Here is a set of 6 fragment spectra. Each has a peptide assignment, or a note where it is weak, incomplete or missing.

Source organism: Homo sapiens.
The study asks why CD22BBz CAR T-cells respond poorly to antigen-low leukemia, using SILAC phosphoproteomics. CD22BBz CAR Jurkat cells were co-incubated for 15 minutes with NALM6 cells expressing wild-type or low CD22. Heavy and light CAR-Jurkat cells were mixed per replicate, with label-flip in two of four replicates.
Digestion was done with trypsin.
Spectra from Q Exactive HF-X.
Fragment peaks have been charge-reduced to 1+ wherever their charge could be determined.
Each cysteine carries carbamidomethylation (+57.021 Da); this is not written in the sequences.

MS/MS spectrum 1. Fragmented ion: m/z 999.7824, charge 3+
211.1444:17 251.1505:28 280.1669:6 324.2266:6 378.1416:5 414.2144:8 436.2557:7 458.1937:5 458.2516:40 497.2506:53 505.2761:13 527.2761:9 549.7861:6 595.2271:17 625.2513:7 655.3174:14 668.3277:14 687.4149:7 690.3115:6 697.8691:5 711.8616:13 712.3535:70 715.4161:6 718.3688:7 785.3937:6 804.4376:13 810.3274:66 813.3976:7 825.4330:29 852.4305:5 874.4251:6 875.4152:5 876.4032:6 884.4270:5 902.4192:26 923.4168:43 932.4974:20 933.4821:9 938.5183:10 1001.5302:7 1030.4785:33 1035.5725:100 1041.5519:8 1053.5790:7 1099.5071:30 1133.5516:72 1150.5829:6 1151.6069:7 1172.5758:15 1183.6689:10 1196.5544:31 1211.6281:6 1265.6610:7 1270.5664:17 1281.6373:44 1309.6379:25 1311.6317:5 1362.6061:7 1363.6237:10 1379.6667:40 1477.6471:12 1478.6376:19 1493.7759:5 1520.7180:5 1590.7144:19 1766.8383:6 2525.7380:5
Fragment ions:
m/z 458.25: y3 +PWR
m/z 625.25: y4 +S[Phospho]
m/z 810.33: y6 +GQ
m/z 923.42: y7 +L
m/z 1133.55: y9 +PL
m/z 1362.61: y11 +ND
m/z 1477.65: y12 +D
m/z 251.15: b2 +LH
m/z 414.21: b3 +Y
m/z 595.23: b4 +T[Phospho]
m/z 902.42: b7 +PPL
m/z 1030.48: b8 +Q
m/z 527.28: y4-H3PO4
m/z 712.35: y6-H3PO4
m/z 825.43: y7-H3PO4
m/z 938.52: y8-H3PO4
m/z 1035.57: y9-H3PO4
m/z 1379.67: y12-H3PO4
m/z 497.25: b4-H3PO4
m/z 804.44: b7-H3PO4
m/z 932.50: b8-H3PO4
m/z 1099.51: b9-H3PO4
m/z 1196.55: b10-H3PO4
m/z 1309.64: b11-H3PO4
m/z 655.32: b11-H3PO4²⁺
m/z 711.86: b12-H3PO4²⁺
m/z 874.43: a7
m/z 211.14: int PL
m/z 324.23: int PII
m/z 378.14: int S[Phospho]PI
m/z 436.26: int PPLQ
m/z 668.33: int PIIDND
Shortlist:
- LHYT[Phospho]PPLQS[Phospho]PIIDNDPLLGQS[Phospho]PWR: firm
Elemental formula: C127H196N33O45P3

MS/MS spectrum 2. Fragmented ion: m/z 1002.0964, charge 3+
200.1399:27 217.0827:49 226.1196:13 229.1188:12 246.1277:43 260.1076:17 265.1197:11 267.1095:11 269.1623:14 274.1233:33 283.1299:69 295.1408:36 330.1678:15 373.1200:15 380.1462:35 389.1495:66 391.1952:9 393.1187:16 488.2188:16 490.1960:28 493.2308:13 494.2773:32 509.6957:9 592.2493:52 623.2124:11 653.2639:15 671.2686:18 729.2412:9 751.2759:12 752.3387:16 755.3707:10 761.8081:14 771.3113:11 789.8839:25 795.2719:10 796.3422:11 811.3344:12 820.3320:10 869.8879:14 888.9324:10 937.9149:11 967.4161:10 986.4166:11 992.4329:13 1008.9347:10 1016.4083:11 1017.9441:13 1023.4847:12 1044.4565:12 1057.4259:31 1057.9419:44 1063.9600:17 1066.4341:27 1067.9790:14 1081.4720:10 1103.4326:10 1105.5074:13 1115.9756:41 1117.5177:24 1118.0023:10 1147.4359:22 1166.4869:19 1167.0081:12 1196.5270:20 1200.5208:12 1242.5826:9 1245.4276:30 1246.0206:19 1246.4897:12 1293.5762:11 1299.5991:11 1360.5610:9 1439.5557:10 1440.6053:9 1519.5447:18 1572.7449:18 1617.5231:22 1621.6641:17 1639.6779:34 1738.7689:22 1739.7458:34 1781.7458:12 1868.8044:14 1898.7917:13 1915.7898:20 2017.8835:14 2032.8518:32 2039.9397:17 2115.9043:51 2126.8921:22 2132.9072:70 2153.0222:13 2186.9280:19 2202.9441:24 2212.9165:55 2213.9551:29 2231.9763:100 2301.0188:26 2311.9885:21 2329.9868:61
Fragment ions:
m/z 1057.94: y17²⁺
m/z 509.70: b9²⁺
m/z 1147.44: b10 +E
Shortlist:
- DSGKDQEEEEIEDTLMDTEEQEEFK isolated at M+1: tentative
- EFHYRPRGSDSCLPCDCYPVGSTSR isolated at M+1: speculative

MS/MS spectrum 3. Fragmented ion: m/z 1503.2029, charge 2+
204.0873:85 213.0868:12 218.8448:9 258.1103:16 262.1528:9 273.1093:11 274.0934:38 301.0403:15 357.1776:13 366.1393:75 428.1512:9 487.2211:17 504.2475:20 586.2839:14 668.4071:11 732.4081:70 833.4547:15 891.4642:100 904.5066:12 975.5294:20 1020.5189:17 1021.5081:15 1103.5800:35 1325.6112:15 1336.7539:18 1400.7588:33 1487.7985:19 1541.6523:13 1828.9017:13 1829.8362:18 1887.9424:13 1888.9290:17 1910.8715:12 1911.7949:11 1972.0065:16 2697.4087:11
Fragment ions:
m/z 262.15: y2 +SR
m/z 732.41: y6
m/z 833.45: y7 +T
m/z 904.51: y8 +A
m/z 975.53: y9 +A
m/z 1103.58: y11 +GA
m/z 1400.76: y14 +PSL
m/z 1487.80: y15 +S
m/z 1887.94: y19
m/z 258.11: b2 +QE
m/z 357.18: b3 +V
m/z 504.25: b4 +F
m/z 668.41: y6-CH4SO
m/z 1336.75: y14-CH4SO
m/z 487.22: b4-NH3
m/z 586.28: b5-NH3
Shortlist:
- QEVFVYSPS[Phospho]PSSESPSLGAAATPIIM[Oxidation]SR isolated at M+1: tentative
- QEVFVYS[Phospho]PSPSSESPSLGAAATPIIM[Oxidation]SR isolated at M+1: speculative
- QEVFVY[Phospho]SPSPSSESPSLGAAATPIIM[Oxidation]SR isolated at M+1: speculative

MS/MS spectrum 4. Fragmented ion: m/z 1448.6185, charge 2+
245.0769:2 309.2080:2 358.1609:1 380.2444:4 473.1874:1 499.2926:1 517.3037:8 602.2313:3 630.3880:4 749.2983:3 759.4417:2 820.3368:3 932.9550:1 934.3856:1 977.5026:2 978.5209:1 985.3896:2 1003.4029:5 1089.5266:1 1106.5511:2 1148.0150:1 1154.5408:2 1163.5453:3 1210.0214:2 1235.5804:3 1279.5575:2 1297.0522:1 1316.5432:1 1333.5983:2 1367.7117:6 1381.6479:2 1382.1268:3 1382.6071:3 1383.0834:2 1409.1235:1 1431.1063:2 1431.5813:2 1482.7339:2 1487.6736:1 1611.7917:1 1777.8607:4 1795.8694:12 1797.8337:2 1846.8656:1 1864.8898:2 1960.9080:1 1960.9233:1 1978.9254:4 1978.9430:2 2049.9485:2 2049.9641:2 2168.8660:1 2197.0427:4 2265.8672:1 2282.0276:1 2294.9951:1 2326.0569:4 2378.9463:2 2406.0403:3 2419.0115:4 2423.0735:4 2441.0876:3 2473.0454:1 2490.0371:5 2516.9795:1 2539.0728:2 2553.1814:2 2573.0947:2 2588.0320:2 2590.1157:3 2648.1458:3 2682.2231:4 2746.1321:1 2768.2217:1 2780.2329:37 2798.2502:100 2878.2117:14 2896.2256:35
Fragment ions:
m/z 2295.00: y20
m/z 1148.02: y20²⁺
m/z 2539.07: y22 +DE
m/z 245.08: b2 +DE
m/z 358.16: b3 +I
m/z 473.19: b4 +D
m/z 602.23: b5 +E
m/z 749.30: b6 +F
m/z 820.34: b7 +A
m/z 934.39: b8 +N
m/z 2406.04: y21-H2O
m/z 1003.40: b9-H2O
m/z 2896.23: prec
Shortlist:
- DEIDEFANSPSEDKEESM[Oxidation]EIHATGK[Lactyl]: speculative
- DEIDEFANSPSEDK[Lactyl]EESM[Oxidation]EIHATGK: speculative

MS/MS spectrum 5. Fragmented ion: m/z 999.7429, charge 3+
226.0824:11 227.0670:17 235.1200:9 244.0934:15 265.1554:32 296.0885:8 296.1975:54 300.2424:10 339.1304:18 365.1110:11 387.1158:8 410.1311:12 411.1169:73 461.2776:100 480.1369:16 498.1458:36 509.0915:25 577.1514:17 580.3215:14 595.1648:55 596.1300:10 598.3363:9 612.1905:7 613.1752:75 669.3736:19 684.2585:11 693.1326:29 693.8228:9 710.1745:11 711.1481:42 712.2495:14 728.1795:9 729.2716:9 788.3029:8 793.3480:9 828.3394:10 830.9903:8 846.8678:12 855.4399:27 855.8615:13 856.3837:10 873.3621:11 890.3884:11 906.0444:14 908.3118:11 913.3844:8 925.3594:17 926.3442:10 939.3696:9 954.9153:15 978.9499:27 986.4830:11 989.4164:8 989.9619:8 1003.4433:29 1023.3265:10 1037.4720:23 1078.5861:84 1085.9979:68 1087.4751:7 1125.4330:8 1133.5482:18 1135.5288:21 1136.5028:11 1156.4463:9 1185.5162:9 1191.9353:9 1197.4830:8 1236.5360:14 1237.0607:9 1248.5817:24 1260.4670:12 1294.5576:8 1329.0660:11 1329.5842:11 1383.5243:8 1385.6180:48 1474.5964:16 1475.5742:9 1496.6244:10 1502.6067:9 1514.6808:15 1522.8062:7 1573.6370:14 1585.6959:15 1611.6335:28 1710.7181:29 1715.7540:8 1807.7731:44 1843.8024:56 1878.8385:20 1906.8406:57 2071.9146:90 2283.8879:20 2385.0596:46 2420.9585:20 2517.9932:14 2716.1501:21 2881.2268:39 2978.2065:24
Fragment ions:
m/z 265.16: y2 +VF
m/z 461.28: y4 +PV
m/z 598.34: y5 +H
m/z 669.37: y6 +A
m/z 855.44: y8 +GE
m/z 986.48: y9 +M
m/z 1133.55: y10 +F
m/z 1248.58: y11 +D
m/z 1514.68: y13 +EH
m/z 1843.80: y16 +EEA
m/z 978.95: y17²⁺ +I
m/z 2071.91: y18 +D
m/z 1086.00: y19²⁺ +V
m/z 1135.53: y20²⁺ +V
m/z 2385.06: y21 +D
m/z 244.09: b2 +QD
m/z 728.18: b6
m/z 226.08: b2-H2O
m/z 227.07: b2-NH3
m/z 509.09: b4-NH3
m/z 596.13: b5-NH3
m/z 710.17: b6-H2O
m/z 711.15: b6-NH3
m/z 729.27: b7-H3PO4
m/z 828.34: b8-H3PO4
m/z 908.31: b8-H2O
m/z 1023.33: b9-H2O
m/z 1191.94: b21-NH3²⁺
m/z 1260.47: b22-NH3²⁺
m/z 235.12: int HP
m/z 296.20: int PVV
Shortlist:
- QDS[Phospho]DSDVVDIEEAEHDFMGEAHPVVF: good
Elemental formula: C125H182N31O51PS | Termini: one end was not made by the enzyme

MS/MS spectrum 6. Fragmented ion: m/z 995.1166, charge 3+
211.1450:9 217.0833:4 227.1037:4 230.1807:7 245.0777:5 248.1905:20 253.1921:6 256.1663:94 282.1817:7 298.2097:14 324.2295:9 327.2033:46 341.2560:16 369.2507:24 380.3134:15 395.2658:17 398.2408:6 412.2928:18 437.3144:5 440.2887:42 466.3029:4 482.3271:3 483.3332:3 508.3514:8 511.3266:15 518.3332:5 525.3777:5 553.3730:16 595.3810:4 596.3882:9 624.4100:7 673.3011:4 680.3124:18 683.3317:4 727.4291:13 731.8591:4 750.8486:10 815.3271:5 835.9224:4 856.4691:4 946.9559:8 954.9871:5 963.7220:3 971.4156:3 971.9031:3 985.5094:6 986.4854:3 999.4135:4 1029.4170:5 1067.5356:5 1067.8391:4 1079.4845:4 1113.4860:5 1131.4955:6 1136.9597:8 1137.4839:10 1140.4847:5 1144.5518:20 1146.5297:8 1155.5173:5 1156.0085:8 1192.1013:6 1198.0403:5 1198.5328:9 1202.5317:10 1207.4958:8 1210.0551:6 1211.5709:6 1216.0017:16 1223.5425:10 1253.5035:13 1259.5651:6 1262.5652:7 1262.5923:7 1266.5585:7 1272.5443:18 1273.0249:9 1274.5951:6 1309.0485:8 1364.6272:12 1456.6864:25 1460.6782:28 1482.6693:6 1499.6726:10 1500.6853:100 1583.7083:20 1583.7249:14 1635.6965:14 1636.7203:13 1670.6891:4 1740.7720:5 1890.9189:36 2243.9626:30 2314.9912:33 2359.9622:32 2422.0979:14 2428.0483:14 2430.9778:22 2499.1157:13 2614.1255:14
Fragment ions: nothing assigned
Shortlist: unknown